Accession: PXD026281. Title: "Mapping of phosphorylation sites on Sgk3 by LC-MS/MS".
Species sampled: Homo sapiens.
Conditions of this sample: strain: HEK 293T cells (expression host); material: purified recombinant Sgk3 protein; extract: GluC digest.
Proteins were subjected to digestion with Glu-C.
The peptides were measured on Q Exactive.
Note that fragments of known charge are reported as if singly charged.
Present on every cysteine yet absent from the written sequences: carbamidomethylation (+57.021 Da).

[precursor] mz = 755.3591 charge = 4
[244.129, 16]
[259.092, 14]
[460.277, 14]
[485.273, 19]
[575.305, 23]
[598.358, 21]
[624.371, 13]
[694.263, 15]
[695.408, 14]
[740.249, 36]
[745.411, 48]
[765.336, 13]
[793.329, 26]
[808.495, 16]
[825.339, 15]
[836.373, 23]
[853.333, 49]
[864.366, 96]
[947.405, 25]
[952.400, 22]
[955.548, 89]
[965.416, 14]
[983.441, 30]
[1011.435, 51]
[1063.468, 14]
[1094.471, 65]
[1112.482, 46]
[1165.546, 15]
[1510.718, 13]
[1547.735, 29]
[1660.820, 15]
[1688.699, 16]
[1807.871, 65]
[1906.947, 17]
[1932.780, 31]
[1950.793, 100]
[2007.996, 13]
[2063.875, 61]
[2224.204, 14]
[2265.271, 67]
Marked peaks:
244.13 → int. DK
460.28 → y4
575.31 → y5
624.37 → int. PIGIDK
694.26 → b5
745.41 → y7
765.34 → a6
793.33 → b6
836.37 → a7
864.37 → b7
955.55 → y9
983.44 → a8
1011.44 → b8
1094.47 → b9-H2O
1112.48 → b9
1807.87 → y17
1906.95 → y18
1932.78 → b17-H2O
1950.79 → b17
2008.00 → y19
2063.88 → b18
Peptide call: FDCRDVAFTVGEGEDHDIPIGIDKALE (highly likely, 90%)
PTMs: only the fixed ones
Calculated monoisotopic mass: 3017.4077 Da
Precursor mass error: -0.1 ppm
Backbone bonds with an ion: 11 of 26
Organism: Homo sapiens
Residues the ladder does not order: F1-D5, G11-D17, P19-I20, G21-I22, K24-E27